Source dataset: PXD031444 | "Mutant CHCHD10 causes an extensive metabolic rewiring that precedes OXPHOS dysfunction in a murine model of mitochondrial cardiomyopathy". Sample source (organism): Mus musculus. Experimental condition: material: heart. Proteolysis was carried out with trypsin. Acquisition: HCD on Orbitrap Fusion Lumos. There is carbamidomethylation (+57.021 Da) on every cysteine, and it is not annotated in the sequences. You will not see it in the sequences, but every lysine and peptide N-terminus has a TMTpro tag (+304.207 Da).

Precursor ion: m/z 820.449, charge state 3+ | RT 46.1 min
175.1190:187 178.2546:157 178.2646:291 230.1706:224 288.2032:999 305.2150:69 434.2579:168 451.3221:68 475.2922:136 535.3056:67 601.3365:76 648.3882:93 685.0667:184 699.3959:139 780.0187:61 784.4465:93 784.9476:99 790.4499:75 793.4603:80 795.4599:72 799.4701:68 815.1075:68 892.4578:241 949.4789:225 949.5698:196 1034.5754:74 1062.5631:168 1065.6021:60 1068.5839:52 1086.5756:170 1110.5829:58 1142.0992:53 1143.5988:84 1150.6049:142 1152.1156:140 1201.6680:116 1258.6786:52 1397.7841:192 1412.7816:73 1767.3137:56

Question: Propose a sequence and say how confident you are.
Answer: ETLEDGLPVHDGKGDIR, 0.99

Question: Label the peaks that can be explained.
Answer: 175.1190 y1 | 288.2032 y2 | 305.2150 cleaved tag | 434.2579 b1 | 475.2922 y6 2+ | 535.3056 b2 | 601.3365 y8 2+ | 648.3882 b3 | 699.3959 y10 2+ | 784.4465 y12 2+ | 784.9476 y12 2+ iso1 | 892.4578 b5 | 949.4789 b6 | 949.5698 y6 | 1034.5754 a7 | 1062.5631 b7 | 1086.5756 b15 2+ | 1201.6680 y8 | 1258.6786 b9 | 1397.7841 y10

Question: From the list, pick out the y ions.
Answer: y1, y2, y6, y8, y10 and y12.

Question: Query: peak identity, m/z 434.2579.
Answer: The peak at m/z 434.2579 comes from b1, that is, the first residue (E), charge 1+.

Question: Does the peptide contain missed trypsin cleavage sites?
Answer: 1 left uncut: after K13.